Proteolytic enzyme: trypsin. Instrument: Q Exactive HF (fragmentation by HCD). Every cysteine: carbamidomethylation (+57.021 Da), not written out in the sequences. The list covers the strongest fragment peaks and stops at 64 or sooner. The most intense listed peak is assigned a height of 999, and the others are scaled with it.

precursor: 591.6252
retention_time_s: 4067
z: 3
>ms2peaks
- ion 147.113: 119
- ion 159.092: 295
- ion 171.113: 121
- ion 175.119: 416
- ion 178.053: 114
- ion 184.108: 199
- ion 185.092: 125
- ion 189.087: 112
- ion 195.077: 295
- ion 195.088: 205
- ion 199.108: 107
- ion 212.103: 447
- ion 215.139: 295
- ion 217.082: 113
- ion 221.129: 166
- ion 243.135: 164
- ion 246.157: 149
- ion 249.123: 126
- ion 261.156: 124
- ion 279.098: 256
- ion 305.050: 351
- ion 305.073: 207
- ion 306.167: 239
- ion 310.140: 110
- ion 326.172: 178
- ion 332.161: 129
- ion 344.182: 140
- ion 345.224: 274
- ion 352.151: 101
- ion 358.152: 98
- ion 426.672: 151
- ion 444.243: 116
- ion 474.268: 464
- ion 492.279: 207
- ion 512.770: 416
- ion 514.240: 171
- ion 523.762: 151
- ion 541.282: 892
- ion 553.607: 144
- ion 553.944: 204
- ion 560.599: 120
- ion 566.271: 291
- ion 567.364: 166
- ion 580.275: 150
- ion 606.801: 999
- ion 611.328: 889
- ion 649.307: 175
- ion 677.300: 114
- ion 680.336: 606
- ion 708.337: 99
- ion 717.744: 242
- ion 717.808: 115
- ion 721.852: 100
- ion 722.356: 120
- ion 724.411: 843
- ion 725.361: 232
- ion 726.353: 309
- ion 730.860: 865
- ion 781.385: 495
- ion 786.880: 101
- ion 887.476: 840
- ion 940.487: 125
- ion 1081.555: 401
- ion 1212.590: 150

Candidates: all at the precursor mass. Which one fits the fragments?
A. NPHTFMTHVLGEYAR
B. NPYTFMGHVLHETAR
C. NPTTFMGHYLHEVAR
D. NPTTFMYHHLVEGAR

It's C: NPTTFMGHYLHEVAR.

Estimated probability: 99%
Annotation:
171.113  internal VA
175.119  y1
184.108  a2
195.077  b2-NH3
195.088  internal GH
199.108  internal PT
212.103  b2
221.129  internal TF-CO
246.157  y2
249.123  internal TF
306.167  y5 2+
345.224  y3
358.152  internal GHY
444.243  y7 2+
474.268  y4
512.770  y8 2+
541.282  y9 2+
553.607  y14 3+
553.944  y14 3+ 13C
606.801  y10 2+
611.328  y5
680.336  y11 2+
721.852  y12-H2O 2+
722.356  y12-H2O 2+ 13C
724.411  y6
730.860  y12 2+
781.385  y13 2+
887.476  y7
1081.555  y9
1212.590  y10